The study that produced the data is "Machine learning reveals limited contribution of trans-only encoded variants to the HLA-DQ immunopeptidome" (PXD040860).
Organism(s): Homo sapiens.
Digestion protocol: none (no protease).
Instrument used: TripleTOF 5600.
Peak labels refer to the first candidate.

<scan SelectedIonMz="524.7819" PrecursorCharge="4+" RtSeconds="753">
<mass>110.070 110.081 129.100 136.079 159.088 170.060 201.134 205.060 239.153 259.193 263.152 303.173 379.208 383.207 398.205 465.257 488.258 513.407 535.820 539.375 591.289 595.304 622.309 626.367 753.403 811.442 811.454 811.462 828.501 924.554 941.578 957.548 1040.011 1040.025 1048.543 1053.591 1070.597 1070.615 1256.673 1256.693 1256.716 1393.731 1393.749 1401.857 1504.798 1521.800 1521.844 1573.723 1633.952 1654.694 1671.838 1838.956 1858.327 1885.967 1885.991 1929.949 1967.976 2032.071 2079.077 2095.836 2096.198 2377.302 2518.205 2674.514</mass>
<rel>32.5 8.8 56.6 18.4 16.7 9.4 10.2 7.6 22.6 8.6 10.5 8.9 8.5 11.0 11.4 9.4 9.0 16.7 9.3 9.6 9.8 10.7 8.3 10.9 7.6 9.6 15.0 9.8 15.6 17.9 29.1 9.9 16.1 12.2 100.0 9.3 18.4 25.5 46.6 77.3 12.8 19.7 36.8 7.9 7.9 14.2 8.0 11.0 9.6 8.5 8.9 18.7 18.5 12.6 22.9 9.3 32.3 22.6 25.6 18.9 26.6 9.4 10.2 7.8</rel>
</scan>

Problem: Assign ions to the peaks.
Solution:
| m/z | ion |
|---|---|
| 110.070 | Imm-H |
| 303.173 | y2 |
| 379.208 | int LQH |
| 398.205 | b4-CH4SO |
| 465.257 | y11^3 |
| 535.820 | y9^2 |
| 626.367 | y5-NH3 |
| 811.454 | y7-NH3 |
| 828.501 | y7 |
| 924.554 | y8-NH3 |
| 941.578 | y8 |
| 1048.543 | precursor^2 |
| 1053.591 | y9-NH3 |
| 1070.615 | y9 |
| 1256.693 | y10 |
| 1393.749 | y11 |
| 1504.798 | y12-NH3 |
| 1521.800 | y12 |
| 1838.956 | y15 |
| 1967.976 | y16 |

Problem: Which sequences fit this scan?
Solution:
#1 KEGM[+15.9949]LQHWELGQALRQR: very strong

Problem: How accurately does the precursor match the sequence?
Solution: The error is +11.4 ppm, given a calculated m/z of 524.7759.

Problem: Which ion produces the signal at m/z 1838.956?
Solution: The peak at m/z 1838.956 is assigned to y15, which represents the last 15 residues (GMLQHWELGQALRQR), charge 1+.

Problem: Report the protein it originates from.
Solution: Lysosomal acid phosphatase (ACP2, P11117), residues 70 to 86.

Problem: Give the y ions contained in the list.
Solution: y2, y7, y8, y9, y10, y11, y12, y15 and y16.